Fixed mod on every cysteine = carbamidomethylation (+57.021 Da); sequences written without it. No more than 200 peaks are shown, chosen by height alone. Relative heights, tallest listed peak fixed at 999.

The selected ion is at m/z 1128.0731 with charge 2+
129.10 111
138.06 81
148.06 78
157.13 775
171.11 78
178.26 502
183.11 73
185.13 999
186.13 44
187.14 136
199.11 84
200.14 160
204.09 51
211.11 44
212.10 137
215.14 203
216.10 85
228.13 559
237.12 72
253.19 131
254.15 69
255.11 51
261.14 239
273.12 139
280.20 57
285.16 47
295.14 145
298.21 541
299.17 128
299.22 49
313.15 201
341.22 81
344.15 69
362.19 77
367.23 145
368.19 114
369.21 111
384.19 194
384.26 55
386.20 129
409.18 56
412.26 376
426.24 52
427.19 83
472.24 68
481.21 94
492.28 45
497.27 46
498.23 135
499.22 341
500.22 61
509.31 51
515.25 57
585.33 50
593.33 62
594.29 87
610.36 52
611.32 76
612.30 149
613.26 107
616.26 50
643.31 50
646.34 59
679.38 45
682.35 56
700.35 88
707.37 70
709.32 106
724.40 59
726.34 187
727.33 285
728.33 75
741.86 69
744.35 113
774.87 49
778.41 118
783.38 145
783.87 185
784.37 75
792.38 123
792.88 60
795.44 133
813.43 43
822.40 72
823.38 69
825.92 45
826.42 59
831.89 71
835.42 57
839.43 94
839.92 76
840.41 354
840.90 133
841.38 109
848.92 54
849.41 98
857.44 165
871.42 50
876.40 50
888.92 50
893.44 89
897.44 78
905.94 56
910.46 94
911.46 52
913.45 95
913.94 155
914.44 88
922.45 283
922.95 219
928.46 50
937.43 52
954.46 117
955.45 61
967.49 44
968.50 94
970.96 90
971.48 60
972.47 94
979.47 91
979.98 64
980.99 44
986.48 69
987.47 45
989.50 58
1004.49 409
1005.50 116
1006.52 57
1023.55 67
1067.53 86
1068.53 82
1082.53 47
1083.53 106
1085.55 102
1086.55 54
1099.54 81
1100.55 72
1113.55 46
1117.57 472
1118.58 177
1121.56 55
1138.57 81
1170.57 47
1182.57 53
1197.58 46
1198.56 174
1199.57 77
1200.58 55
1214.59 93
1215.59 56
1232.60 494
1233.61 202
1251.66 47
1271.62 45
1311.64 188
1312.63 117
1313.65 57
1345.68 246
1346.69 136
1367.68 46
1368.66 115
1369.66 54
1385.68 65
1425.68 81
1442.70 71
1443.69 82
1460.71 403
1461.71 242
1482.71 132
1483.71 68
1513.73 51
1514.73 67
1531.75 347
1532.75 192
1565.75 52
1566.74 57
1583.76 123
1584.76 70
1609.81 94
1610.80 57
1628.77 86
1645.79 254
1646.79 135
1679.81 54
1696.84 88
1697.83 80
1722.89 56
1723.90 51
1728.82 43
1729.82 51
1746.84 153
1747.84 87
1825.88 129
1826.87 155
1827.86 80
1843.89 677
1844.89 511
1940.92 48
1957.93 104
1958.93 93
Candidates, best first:
1. AIINPTNADIDLKDDLGNTLE, probability 0.99
Elemental formula: C96H159N25O37 | Precursor error: -0.5 ppm | Explained intensity: 63% | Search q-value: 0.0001 | Taxon: Homo sapiens | Neutral mass: 2254.132 Da | Residues the ladder does not order: A1-I2, G17-N18
Identified fragments:
185.13: b2+
157.13: a2+
1843.89: y17+
228.13: internal IN
298.21: b3+
1844.89: y17+ isotope
1232.60: y11+
1117.57: y10+
1004.49: y9+
1460.71: y13+
412.26: b4+
1531.75: y14+
499.22: internal PTNAD
922.45: y17++
1645.79: y15+
1345.68: y12+
1461.71: y13+ isotope
261.14: y2+
922.95: y17++ isotope
215.14: internal TL
1233.61: y11+ isotope
313.15: internal NPT
384.19: internal PTNA
1532.75: y14+ isotope
1118.58: y10+ isotope
200.14: internal IN-CO
913.94: y17-NH3++
1826.87: y17-H2O+ isotope
1746.84: y16+
612.30: internal PTNADI
295.14: internal NPT-H2O
273.12: internal GNT
212.10: internal NP
1346.69: y12+ isotope
187.14: internal TL-CO
1646.79: y15+ isotope
795.44: b8+
386.20: internal LGNT
1825.88: y17-H2O+
778.41: b8-NH3+
1005.50: y9+ isotope
1957.93: y18+
913.45: y17-H2O++
1609.81: b15+
910.46: b9+
1958.93: y18+ isotope
1214.59: y11-H2O+
979.47: y18++
970.96: y18-NH3++
893.44: b9-NH3+
914.44: y17-NH3++ isotope
1747.84: y16+ isotope
1628.77: y15-NH3+
216.10: internal TN
199.11: internal PT
427.19: internal NPTN
1443.69: y13-NH3+
341.22: internal IIN
1138.57: b11+
1827.86: y17-H2O+ 2nd isotope
148.06: y1+
171.11: internal LG
362.19: y3+
1442.70: y13-H2O+
707.37: b7-NH3+
986.48: y9-H2O+
344.15: internal DID
472.24: internal DLKD
1514.73: y14-NH3+
1023.55: b10+
979.98: y18++ isotope
593.33: b6-NH3+
500.22: internal PTNAD isotope
646.34: y6+
724.40: b7+
989.50: b19-NH3++
280.20: b3-H2O+
1006.52: b10-NH3+
515.25: y5-H2O+
1215.59: y11-H2O+ isotope
1722.89: b16+
1121.56: b11-NH3+
384.26: a4+
610.36: b6+
426.24: internal INPT
1723.90: b16+ isotope
1729.82: y16-NH3+
255.11: internal GNT-H2O
1513.73: y14-H2O+
509.31: b5+
876.40: y8+
299.22: b3+ isotope
1940.92: y18-NH3+
1251.66: b12+
285.16: internal LGN
492.28: b5-NH3+
987.47: y9-NH3+
186.13: b2+ isotope
1728.82: y16-H2O+

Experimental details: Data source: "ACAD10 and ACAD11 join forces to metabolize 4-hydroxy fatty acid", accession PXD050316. Sampled organism(s): Homo sapiens. Sample details: material: cell lysate affinity pull-down; extract: anti-HA pull-down. The digestion used Glu-C. How were the spectra acquired? On Orbitrap Fusion Lumos, using HCD.